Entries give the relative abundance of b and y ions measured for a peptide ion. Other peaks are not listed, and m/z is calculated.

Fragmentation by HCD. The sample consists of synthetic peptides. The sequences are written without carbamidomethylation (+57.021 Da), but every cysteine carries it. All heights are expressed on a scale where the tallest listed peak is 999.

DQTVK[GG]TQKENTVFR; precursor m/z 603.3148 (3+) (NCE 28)
244.093   250 b2
322.187   20 y2
345.140   80 b3
421.256   20 y3
447.246   50 y7++
511.275   20 y8++
522.303   60 y4
561.799   130 y9++
636.346   80 y5
682.868   420 y10++
732.402   280 y11++
765.389   90 y6
782.926   999 y12++
1021.543   20 y8
1122.590   40 y9

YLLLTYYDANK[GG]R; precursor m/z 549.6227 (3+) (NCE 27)
175.119   70 y1
266.154   20 y3++
277.155   809 b2
301.672   70 y4++
359.186   50 y5++
390.239   240 b3
417.257   80 y2
440.717   200 y6++
503.323   40 b4
522.249   260 y7++
531.300   380 y3
572.773   549 y8++
602.337   450 y4
604.370   100 b5
629.315   330 y9++
685.857   619 y10++
717.364   999 y5
742.399   110 y11++
767.434   90 b6
880.427   869 y6
1043.490   390 y7
1144.538   450 y8
1257.622   40 y9

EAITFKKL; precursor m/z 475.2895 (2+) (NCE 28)
132.102   346 y1
201.087   845 b2
260.197   359 y2
314.171   179 b3
318.708   230 y5++
375.250   577 y6++
388.292   256 y3
409.742   307 b7++
410.768   333 y7++
415.219   77 b4
535.360   371 y4
562.287   26 b5
636.408   999 y5
690.382   13 b6
749.492   423 y6
818.477   192 b7

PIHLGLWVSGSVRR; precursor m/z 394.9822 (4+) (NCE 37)
175.119   739 y1
211.144   100 b2
259.164   90 y4++
259.658   70 b5++
287.675   160 y5++
331.191   909 y6++
348.203   559 b3
380.725   999 y7++
461.287   70 b4
473.764   290 y8++
517.320   50 y4
518.309   460 b5
530.307   60 y9++
558.817   90 y10++
574.342   110 y5
615.359   100 y11++
631.393   160 b6
661.374   330 y6
760.442   70 y7

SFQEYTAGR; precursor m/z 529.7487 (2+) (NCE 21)
175.119   20 y1
232.140   140 y2
235.108   470 b2
284.148   30 y5++
303.178   170 y3
363.166   220 b3
404.225   280 y4
412.698   999 y7++
486.233   90 y8++
492.209   210 b4
567.289   539 y5
655.272   70 b5
696.331   829 y6
756.320   50 b6
824.390   839 y7
827.357   10 b7